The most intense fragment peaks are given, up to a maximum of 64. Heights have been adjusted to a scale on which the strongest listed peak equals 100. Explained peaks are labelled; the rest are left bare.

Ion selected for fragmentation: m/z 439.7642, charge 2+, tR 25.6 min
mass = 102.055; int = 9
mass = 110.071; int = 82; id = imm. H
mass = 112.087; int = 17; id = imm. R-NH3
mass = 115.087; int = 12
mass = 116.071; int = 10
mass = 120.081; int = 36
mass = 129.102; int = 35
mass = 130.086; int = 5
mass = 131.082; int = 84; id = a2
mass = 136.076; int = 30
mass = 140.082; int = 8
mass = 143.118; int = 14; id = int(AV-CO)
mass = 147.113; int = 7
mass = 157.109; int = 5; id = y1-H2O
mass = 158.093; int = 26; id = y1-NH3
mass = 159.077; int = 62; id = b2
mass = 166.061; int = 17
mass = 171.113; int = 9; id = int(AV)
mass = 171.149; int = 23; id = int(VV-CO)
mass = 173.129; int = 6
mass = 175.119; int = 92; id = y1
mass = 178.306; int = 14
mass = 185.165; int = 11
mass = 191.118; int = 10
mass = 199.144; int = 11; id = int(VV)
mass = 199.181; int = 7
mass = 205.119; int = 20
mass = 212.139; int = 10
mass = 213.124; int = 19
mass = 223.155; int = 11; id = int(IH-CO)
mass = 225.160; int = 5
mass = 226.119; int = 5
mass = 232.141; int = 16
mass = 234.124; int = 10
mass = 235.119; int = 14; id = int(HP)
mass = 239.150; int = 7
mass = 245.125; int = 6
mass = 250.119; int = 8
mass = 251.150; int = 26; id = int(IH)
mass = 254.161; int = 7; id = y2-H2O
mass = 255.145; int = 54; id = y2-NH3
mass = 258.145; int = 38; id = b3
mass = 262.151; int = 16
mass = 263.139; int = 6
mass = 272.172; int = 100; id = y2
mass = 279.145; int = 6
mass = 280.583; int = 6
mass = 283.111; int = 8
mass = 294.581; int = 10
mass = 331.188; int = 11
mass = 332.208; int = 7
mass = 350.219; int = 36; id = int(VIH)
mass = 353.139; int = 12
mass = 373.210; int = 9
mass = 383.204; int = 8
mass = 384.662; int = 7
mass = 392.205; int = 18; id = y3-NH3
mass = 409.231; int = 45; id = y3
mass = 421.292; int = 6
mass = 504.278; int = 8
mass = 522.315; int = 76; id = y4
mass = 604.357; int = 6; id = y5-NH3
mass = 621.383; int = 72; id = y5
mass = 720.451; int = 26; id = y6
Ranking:
1) SAVVIHPR	confident
Mods: none
Elemental formula: C39H67N13O10
Calculated mass: 877.5134 Da
Matched intensity: 68%
Bonds covered: 6 of 7
Cleavage: one end was not made by the enzyme

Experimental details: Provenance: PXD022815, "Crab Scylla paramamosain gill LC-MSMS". The biological source of the sample is Scylla paramamosain. The digest was prepared with trypsin. Instrument and fragmentation method: Orbitrap Fusion Lumos, HCD.